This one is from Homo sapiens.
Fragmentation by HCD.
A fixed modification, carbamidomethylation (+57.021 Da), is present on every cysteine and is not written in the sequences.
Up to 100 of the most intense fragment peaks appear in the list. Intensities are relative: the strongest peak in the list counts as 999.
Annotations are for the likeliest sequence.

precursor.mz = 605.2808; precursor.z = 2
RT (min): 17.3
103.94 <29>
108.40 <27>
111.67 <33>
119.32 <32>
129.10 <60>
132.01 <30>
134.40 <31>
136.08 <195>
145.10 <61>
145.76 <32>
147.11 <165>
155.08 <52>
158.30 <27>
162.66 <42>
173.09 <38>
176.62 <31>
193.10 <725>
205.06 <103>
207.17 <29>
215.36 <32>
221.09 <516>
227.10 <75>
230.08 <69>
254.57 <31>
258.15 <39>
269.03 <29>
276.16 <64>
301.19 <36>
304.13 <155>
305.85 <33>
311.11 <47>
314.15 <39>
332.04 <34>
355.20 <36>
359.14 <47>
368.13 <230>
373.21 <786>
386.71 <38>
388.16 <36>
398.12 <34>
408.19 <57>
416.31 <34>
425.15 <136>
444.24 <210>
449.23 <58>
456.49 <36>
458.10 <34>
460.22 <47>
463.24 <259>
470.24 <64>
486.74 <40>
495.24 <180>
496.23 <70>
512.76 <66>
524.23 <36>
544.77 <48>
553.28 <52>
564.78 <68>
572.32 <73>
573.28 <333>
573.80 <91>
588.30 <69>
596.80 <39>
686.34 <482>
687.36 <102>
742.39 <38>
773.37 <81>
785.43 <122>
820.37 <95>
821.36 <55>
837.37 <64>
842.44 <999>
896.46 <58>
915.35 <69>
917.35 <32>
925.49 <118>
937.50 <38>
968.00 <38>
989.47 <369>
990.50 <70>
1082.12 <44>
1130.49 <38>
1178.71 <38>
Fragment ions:
129.10	y1-H2O
136.08	imm. Y
147.11	y1
193.10	a2
205.06	internal M(+15.99)G
221.09	b2
227.10	internal PE
258.15	y2-H2O
276.16	y2
304.13	b3-CH4SO
311.11	internal YM(+15.99)
314.15	internal NQA
355.20	y3-H2O
368.13	b3
373.21	y3
425.15	b4
444.24	y4
460.22	b5-CH4SO
463.24	y9-CH4SO++
495.24	y9++
573.28	prec-CH4SO++
686.34	y6
842.44	y8
989.47	y9
Plausible peptides: {"GYM(+15.99)GVNQAPEK": "99%"}
Elemental formula: C51H80N14O18S
Theoretical neutral mass: 1208.5496 Da
Bonds covered: 8 of 10
From protein: Microtubule-actin cross-linking factor 1, isoforms 1/2/3/4/5 (MACF1, Q9UPN3)
Protein's organism: Homo sapiens